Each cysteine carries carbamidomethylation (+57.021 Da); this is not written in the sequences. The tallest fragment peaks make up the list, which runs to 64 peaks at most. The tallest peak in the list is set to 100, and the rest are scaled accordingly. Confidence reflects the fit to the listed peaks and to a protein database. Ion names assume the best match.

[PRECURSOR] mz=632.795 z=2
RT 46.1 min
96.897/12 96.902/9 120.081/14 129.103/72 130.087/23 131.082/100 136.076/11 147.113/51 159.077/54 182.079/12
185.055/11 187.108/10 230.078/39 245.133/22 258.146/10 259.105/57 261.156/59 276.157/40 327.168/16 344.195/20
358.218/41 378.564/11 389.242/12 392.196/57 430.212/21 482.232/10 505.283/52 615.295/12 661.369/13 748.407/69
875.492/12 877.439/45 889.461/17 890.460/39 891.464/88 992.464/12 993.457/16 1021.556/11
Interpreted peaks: y1 +K (147.11); y2 +N (261.16); y3 +M (392.20); y4 +I (505.28); y6 +GV (661.37); y7 +S (748.41); y8 +E (877.44); y9 +D (992.46); b2 +SA (159.08); y1-H2O (129.10); y1-NH3 (130.09); a2 (131.08); int. ND (230.08); int. IM (245.13)
Proposed peptides:
1) SANDESGVIMNK (prob. 0.99)
Share of listed intensity explained: 57%; Cleavages seen: 9 of 11; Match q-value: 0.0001; Measured neutral mass: 1263.575 Da; Order not shown by the fragments: S1-A2, G7-V8

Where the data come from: The sample was sourced from Mus musculus. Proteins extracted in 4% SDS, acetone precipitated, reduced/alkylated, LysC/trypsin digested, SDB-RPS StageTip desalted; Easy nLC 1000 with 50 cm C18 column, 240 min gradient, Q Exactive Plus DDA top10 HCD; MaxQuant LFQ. Recorded for this sample: material: primary hepatocytes; genotype: liver-specific Cluh knockout. The protease here was trypsin. These are HCD spectra.